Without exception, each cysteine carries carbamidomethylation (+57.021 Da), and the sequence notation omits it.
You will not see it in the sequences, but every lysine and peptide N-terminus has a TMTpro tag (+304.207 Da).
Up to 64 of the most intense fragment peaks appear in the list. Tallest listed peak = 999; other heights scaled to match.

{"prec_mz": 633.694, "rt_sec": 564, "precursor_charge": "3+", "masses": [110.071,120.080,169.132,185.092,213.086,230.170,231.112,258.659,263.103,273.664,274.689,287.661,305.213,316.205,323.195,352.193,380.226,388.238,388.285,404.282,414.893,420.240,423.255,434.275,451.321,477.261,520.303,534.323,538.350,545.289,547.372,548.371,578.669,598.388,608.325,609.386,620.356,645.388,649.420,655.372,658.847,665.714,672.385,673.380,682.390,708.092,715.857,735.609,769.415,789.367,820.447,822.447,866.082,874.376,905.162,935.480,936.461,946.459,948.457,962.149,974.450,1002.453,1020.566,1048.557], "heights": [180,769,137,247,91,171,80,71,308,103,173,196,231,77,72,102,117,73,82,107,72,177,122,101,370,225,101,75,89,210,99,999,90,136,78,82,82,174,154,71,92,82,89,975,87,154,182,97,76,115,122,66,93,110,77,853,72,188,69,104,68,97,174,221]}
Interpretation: DGPVFDLTTTPK (99%)
Modified residues: only the fixed ones
Bond coverage: 9 of 11
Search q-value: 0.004
Taxon: Homo sapiens
Neutral mass: 1898.060 Da
Stretches of unproven order: P3-V4
Peak assignments: 120.08 F immonium, 263.10 FD internal, 274.69 y(2)^2, 305.21 whole tag, 316.21 y(3)-18^2, 420.24 b(1), 451.32 y(1), 477.26 b(2), 548.37 y(2), 645.39 a(4), 649.42 y(3), 655.37 b(4)-18, 673.38 b(4), 820.45 b(5), 935.48 b(6), 1020.57 a(7), 1048.56 b(7)

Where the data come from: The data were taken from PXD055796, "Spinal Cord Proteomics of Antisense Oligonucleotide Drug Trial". Species sampled: Homo sapiens. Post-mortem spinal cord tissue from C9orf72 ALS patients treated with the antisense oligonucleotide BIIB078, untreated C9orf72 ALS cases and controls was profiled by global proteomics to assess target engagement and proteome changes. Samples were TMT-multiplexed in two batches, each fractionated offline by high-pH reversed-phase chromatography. Experimental condition: run type: fraction series; material: spinal cord tissue; extract: high-pH reversed-phase peptide fraction; fraction: 87. Protein cleavage by trypsin. For these measurements the instrument was Orbitrap Astral and fragmentation was done by HCD.